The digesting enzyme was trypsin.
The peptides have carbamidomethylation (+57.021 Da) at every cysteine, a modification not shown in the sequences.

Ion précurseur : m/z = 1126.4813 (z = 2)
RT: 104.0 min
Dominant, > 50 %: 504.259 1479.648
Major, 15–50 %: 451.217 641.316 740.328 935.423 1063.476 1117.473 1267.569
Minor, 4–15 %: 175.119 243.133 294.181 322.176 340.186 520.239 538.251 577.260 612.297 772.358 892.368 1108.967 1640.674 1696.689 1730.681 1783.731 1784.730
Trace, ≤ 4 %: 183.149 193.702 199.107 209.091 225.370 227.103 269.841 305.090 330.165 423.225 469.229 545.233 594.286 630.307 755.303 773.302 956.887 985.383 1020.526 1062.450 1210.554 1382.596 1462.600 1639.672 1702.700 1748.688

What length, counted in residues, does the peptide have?
Length: 19 residues.

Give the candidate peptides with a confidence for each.
EPIESGCPDGFQYMHPTMR
Reliability: 0.99

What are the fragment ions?
- y1, 175.12
- y4, 504.26
- y5, 641.32
- y6, 772.36
- y7, 935.42
- y8, 1063.48
- y9, 1210.55
- y10, 1267.57
- y11, 1382.60
- y12, 1479.65
- y12++, 740.33
- y13, 1639.67
- y14, 1696.69
- y15, 1783.73
- y15++, 892.37
- y16++, 956.89
- b2, 227.10
- b3, 340.19
- b4, 469.23
- b9, 985.38
- b15, 1748.69
- b2-H2O, 209.09
- b3-H2O, 322.18
- b4-H2O, 451.22
- b5-H2O, 538.25
- b7-H2O, 755.30
- b13-H2O, 1462.60
- b15-H2O, 1730.68
- a2, 199.11
- precursor-H2O++, 1117.47
- int IE, 243.13
- int SGC, 305.09
- int IES, 330.17
- int PDGFQ, 545.23
- y13 iso1, 1640.67
- y15 iso1, 1784.73

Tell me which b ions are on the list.
b2, b3, b4, b9 and b15.

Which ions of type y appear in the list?
y1, y4, y5, y6, y7, y8, y9, y10, y11, y12, y13, y14, y15 and y16.

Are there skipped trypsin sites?
None.

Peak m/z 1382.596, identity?
Assignment for m/z 1382.596: y11, i.e. the last 11 residues (DGFQYMHPTMR), charge 1+.